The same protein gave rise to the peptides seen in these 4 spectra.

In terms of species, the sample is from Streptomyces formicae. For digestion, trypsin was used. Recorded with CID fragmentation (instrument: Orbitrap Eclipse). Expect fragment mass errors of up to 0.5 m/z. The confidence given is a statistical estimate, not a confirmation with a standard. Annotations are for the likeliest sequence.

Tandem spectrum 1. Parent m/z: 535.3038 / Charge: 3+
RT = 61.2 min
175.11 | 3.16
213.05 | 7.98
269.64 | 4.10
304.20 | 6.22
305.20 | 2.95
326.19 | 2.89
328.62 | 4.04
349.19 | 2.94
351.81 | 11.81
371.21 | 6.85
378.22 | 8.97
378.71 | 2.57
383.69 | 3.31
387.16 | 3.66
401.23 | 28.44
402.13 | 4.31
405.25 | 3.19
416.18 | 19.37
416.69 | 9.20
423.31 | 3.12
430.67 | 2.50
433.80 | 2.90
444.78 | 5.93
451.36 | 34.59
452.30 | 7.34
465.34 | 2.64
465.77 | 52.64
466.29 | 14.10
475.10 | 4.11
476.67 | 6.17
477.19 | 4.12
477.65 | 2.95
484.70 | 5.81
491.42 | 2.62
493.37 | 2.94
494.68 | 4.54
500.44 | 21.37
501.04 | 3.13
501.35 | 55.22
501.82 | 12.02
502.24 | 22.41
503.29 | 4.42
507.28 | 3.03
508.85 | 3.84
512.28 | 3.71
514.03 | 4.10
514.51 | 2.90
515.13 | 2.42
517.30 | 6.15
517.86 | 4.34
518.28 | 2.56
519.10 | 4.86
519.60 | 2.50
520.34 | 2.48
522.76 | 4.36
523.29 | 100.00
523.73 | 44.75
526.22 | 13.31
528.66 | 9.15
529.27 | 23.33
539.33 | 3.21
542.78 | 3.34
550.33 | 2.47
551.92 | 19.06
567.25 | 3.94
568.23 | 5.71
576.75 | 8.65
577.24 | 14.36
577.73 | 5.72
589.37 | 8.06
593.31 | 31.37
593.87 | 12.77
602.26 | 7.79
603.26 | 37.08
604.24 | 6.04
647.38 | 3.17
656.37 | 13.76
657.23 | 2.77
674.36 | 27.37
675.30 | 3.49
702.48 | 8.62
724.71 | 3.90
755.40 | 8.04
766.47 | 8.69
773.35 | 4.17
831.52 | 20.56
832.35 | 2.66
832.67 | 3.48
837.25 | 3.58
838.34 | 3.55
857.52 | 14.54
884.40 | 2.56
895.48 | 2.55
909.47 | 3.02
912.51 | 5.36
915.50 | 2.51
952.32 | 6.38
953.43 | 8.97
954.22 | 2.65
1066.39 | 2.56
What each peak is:
* 175.11 = y1 +R
* 304.20 = y2 +E
* 401.23 = y3 +P
* 502.24 = y4 +T
* 603.26 = y5 +T
* 674.36 = y6 +A
* 773.35 = y7 +V
* 387.16 = y7^2
* 589.37 = b4
* 702.48 = b5 +L
* 351.81 = b5^2
* 831.52 = b6 +E
* 416.18 = b6^2
* 465.77 = b7^2 +V
* 501.35 = b8^2 +A
* 551.92 = b9^2 +T
* 656.37 = y6-18
* 755.40 = y7-18
* 378.22 = y7-18^2
* 593.31 = b10-18^2
* 529.27 = precursor-18^3
* 402.13 = y3 M+1
* 503.29 = y4 M+1
* 604.24 = y5 M+1
* 657.23 = y6-18 M+1
* 675.30 = y6 M+1
* 832.35 = b6 M+1
Best hit: [TMTpro]-AVGGLEVATTPER (99%)

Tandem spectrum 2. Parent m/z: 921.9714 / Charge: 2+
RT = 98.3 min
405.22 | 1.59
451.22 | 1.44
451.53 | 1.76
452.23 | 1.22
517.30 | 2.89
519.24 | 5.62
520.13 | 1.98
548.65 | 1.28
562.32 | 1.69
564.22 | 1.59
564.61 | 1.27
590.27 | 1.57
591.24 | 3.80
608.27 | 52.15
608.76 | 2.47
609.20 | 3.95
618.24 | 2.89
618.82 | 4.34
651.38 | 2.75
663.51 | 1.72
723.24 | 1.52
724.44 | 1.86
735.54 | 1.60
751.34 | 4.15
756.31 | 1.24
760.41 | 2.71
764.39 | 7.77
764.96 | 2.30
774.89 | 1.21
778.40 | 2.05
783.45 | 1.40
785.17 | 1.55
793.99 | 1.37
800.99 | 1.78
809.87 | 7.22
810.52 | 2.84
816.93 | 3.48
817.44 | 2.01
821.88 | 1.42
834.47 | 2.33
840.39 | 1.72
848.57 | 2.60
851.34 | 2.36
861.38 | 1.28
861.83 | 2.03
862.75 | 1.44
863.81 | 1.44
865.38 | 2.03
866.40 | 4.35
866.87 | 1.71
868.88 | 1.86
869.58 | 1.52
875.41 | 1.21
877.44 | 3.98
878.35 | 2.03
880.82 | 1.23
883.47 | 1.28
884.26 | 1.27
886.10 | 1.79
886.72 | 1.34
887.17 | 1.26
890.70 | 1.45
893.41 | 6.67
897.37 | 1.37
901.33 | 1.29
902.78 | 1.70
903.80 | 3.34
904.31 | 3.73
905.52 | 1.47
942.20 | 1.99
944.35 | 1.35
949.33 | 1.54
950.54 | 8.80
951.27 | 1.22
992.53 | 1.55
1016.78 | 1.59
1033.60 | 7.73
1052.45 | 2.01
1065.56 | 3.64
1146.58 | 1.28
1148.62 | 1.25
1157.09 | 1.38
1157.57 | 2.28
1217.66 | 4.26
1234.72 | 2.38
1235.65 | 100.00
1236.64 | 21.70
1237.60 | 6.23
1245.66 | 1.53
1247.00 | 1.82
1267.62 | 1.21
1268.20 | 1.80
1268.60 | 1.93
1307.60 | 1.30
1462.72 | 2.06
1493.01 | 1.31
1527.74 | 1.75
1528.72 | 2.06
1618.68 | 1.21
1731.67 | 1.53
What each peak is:
* 608.27 = y5
* 778.40 = y7 +GL
* 893.41 = y8 +D
* 851.34 = b5
* 950.54 = b6 +V
* 1065.56 = b7 +D
* 1235.65 = b9 +GL
* 591.24 = y5-17
* 760.41 = y7-18
* 834.47 = b5-17
* 1217.66 = b9-18
* 1236.64 = b9 M+1
Best hit: [TMTpro]-FASLQVDGLPC[Carbamidomethyl]FNA (99%)

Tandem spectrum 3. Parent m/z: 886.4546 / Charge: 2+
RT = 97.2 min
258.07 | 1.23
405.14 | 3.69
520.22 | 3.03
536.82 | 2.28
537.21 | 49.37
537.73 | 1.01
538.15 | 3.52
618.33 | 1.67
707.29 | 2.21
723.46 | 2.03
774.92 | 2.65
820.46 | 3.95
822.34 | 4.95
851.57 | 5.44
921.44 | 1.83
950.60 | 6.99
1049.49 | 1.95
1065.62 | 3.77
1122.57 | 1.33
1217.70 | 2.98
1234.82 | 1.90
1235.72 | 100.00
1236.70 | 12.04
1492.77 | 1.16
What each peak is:
* 537.21 = y4
* 707.29 = y6 +GL
* 822.34 = y7 +D
* 921.44 = y8 +V
* 1049.49 = y9 +Q
* 723.46 = b4
* 851.57 = b5 +Q
* 950.60 = b6 +V
* 1065.62 = b7 +D
* 1122.57 = b8 +G
* 1235.72 = b9 +L
* 1492.77 = b11 +PC[Carbamidomethyl]
* 520.22 = y4-17
* 1217.70 = b9-18
* 1236.70 = b9 M+1
Best hit: [TMTpro]-FASLQVDGLPC[Carbamidomethyl]FN (99%)

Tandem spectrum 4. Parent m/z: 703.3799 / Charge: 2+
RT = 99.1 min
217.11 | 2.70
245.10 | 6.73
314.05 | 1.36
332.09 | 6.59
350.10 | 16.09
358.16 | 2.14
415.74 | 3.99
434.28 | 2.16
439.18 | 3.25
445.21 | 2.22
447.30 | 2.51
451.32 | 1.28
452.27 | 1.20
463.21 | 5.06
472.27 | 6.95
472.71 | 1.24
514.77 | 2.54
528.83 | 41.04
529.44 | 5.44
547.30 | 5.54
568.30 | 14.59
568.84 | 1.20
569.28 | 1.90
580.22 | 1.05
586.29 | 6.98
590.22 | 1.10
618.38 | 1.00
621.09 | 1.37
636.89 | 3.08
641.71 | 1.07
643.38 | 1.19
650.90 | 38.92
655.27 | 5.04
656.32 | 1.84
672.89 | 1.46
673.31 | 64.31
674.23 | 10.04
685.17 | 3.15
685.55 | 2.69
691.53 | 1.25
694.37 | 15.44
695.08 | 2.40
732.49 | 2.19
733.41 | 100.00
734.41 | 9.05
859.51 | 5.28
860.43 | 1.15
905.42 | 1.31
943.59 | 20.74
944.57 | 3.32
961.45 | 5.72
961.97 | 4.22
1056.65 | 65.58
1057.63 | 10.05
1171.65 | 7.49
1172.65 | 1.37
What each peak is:
* 350.10 = y3 +DES
* 463.21 = y4 +I
* 673.31 = y6 +PL
* 859.51 = y7 +W
* 434.28 = b1 +[TMTpro]-E
* 547.30 = b2 +L
* 733.41 = b3 +W
* 943.59 = b5 +PL
* 1056.65 = b6 +I
* 1171.65 = b7 +D
* 217.11 = y2-18
* 332.09 = y3-18
* 445.21 = y4-18
* 655.27 = y6-18
* 529.44 = b2-18
* 694.37 = precursor-18^2
* 656.32 = y6-18 M+1
* 674.23 = y6 M+1
* 734.41 = b3 M+1
* 860.43 = y7 M+1
* 944.57 = b5 M+1
* 1057.63 = b6 M+1
* 1172.65 = b7 M+1
Best hit: [TMTpro]-ELWPLIDES (99%)

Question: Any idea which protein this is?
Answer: Dimethylglycine oxidase (KY5_1140, A0A291Q3R3).

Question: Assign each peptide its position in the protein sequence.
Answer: FASLQVDGLPCFN (76-88), FASLQVDGLPCFNA (76-89), AVGGLEVATTPER (89-101), ELWPLIDES (130-138).

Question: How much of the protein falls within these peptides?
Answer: Of the 817 residues in the protein, the peptides cover 35, or 4%.